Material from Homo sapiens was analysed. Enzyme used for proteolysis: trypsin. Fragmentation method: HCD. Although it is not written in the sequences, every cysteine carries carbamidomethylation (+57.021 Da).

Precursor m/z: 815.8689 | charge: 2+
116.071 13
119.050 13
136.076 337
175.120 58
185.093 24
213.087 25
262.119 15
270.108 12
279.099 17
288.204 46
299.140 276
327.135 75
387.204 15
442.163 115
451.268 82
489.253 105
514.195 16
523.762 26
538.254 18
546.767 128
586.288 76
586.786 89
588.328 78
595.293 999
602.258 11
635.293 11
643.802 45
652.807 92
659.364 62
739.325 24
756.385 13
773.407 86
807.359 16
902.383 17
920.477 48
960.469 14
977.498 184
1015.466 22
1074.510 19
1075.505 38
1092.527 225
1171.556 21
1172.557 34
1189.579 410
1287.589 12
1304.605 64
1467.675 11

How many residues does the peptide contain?
Its length is 13 residues.

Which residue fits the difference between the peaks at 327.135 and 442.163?
The step is 115.028; aspartate (D) has residue mass 115.027 and matches it.

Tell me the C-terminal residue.
R, that is, arginine.

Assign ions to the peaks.
- 136.076: Y immonium
- 175.120: y1
- 185.093: int(DP-CO)
- 213.087: int(DP)
- 262.119: int(FN)
- 270.108: int(PN(deam)G)
- 279.099: int(YD)
- 288.204: y2
- 299.140: a2
- 327.135: b2
- 387.204: y6^2+
- 442.163: b3
- 451.268: y3
- 489.253: y8^2+
- 538.254: y9-NH3^2+
- 546.767: y9^2+
- 586.786: y10-NH3^2+
- 588.328: y4
- 595.293: y10^2+
- 602.258: int(PN(deam)GFNA)
- 643.802: y11-H2O^2+
- 652.807: y11^2+
- 659.364: y5
- 756.385: y6-NH3
- 773.407: y6
- 807.359: p-NH3^2+
- 920.477: y7
- 960.469: y8-NH3
- 977.498: y8
- 1075.505: y9-NH3
- 1092.527: y9
- 1172.557: y10-NH3
- 1189.579: y10
- 1287.589: y11-NH3
- 1304.605: y11
- 1467.675: y12

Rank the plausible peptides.
YYDPN(deam)GFNAHYLR [99%]

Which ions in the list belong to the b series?
b2 and b3.

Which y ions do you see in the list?
y1, y2, y3, y4, y5, y6, y7, y8, y9, y10, y11 and y12.

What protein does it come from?
Galactosylceramide sulfotransferase (GAL3ST1, Q99999), residues 203 to 215.

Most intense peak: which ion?
The ion at m/z 595.293 is y10^2+, corresponding to the last 10 residues (PNGFNAHYLR), charge 2+.